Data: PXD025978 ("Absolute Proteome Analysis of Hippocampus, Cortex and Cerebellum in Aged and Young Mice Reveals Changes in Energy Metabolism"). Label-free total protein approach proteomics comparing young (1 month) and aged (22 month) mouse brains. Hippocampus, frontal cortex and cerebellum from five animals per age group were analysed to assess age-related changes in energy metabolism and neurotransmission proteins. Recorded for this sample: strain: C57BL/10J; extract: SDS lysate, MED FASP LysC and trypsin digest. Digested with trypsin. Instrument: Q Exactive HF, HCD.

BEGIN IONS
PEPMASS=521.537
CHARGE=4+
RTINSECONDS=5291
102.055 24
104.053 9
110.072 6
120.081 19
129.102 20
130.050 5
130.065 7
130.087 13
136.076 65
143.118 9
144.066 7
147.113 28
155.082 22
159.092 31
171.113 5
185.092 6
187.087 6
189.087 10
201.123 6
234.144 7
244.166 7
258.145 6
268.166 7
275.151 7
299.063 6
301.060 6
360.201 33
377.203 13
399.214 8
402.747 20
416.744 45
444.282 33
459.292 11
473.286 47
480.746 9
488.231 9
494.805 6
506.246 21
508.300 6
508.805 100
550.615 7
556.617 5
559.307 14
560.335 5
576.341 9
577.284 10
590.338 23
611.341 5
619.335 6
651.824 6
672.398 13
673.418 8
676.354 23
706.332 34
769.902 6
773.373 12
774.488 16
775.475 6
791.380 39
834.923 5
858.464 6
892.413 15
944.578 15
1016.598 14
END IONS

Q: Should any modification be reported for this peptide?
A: No modifications to list.

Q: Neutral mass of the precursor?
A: 2082.119 Da, obtained as 4 × (m/z − 1.00728).

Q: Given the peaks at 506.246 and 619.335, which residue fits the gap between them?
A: The peaks are 113.089 apart, matching leucine or isoleucine (L/I) with residue mass 113.084.

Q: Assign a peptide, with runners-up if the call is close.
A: TLRHPNILAYIDGLETEK - 0.99

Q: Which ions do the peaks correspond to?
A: 102.055 = E immonium | 110.072 = H immonium | 129.102 = y1-H2O | 130.087 = y1-NH3 | 136.076 = Y immonium | 143.118 = internal GL-CO | 147.113 = y1 | 171.113 = internal GL | 258.145 = y2-H2O | 360.201 = b6++ | 377.203 = y3 | 416.744 = b7++ | 473.286 = b8++ | 488.231 = y4-H2O | 506.246 = y4 | 508.300 = b4 | 508.805 = b9++ | 590.338 = b10++ | 619.335 = y5 | 676.354 = y6 | 773.373 = y7-H2O | 791.380 = y7 | 1016.598 = b9